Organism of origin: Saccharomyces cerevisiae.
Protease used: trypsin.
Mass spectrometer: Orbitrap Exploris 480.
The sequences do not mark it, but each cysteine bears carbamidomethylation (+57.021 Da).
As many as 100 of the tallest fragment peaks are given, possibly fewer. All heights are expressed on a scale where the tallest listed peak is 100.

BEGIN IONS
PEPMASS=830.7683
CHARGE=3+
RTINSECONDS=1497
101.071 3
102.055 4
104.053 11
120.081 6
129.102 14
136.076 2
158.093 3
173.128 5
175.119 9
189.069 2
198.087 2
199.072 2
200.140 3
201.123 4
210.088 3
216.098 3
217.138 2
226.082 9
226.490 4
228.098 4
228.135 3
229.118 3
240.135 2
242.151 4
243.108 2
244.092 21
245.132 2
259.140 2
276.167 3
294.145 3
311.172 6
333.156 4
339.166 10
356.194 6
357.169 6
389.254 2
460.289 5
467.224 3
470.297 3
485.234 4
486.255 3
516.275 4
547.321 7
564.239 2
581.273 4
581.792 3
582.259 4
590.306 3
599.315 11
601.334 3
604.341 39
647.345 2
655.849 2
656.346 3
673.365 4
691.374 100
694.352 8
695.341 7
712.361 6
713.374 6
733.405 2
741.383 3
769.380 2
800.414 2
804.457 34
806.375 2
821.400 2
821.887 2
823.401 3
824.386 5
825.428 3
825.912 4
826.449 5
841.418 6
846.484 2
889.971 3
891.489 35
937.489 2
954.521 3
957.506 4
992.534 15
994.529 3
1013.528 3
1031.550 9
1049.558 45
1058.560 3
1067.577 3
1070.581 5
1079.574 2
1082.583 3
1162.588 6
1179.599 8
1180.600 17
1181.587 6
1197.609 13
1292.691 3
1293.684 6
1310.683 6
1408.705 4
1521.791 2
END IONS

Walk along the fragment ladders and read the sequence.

Precursor m/z 830.7683 at 3+ works out to 2489.283 Da neutral mass.

Here is the y series, read from the C-terminus and starting from water plus a proton (19.018):
y1 175.119: +156.101 = R
y2 276.167: +101.048 = T
y3 389.254: +113.087 = L/I
y4 460.289: +71.035 = A
y5 547.321: +87.032 = S
y6 604.341: +57.020 = G
y7 691.374: +87.033 = S
y8 804.457: +113.083 = L/I
y9 891.489: +87.032 = S
y10 992.534: +101.045 = T
y11 1049.558: +57.024 = G
y12 1180.600: +131.042 = M
y13 1293.684: +113.084 = L/I
y14 1408.705: +115.021 = D
y15 1521.791: +113.086 = L/I
Last y ion to MH+: 968.50 = a gap (residues unknown)

b ions read from the N-terminal end; the starting point is a proton (1.007):
b2 244.092: +243.085 = a gap (could be D + Q, or E + N, or G + W, in either order)
b4 485.234: +241.142 = a gap (could be L/I + Q, in either order)
b6 712.361: +227.127 = a gap (could be A + R, or L/I + N, or Q + V, in either order)
b 1082.583: +370.222 = a gap (residues unknown)
b 1197.609: +115.026 = D
b 1310.683: +113.074 = L/I

b 712.361 plus y 1521.791 differs from the neutral mass plus two protons by 257.15 = a gap (could be E + K, or R + T, in either order)

Partial sequence: [gap 243.085][gap 241.142][gap 227.127][gap 257.15]LDLMGTSLSGSALTR. Leu and Ile weigh the same, so both are written L.

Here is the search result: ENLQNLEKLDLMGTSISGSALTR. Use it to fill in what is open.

- EN: calculated 243.086, observed 243.085
- LQ: calculated 241.143, observed 241.142
- NL: calculated 227.127, observed 227.127
- EK: calculated 257.138, observed 257.15
The peptide's calculated mass is 2489.280 Da.

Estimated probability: 99%
Peak assignments:
ion	m/z
imm Q	101.071
a1	102.055
imm M	104.053
y1-NH3	158.093
SI-CO internal	173.128
y1	175.119
MG internal	189.069
NL-CO internal	200.140
SI internal	201.123
a2	216.098
LM-CO internal	217.138
b2-H2O	226.082
NL internal	228.135
LD internal	229.118
LQ internal	242.151
QN internal	243.108
b2	244.092
LM internal	245.132
y2-NH3	259.140
y2	276.167
b3-H2O	339.166
NLQ internal	356.194
y3	389.254
y4	460.289
b4-H2O	467.224
KLDL internal	470.297
b4	485.234
EKLD internal	486.255
y11-H2O^2	516.275
y5	547.321
b5-H2O	581.273
y12-H2O^2	581.792
b5-NH3	582.259
b10-H2O^2	590.306
b10^2	599.315
y6	604.341
y13^2	647.345
b11^2	655.849
b11^2 13C	656.346
y7-H2O	673.365
y7	691.374
b6-H2O	694.352
b6-NH3	695.341
b6	712.361
b14^2	800.414
y8	804.457
b7-H2O	823.401
b7-NH3	824.386
y17^2	889.971
y9	891.489
y10	992.534
y19-H2O^2	994.529
y11-H2O	1031.550
y11	1049.558
y20-H2O^2	1058.560
b9	1082.583
y12-H2O	1162.588
b10-H2O	1179.599
y12	1180.600
b10	1197.609
b11-H2O	1292.691
y13	1293.684
b11	1310.683
y14	1408.705
y15	1521.791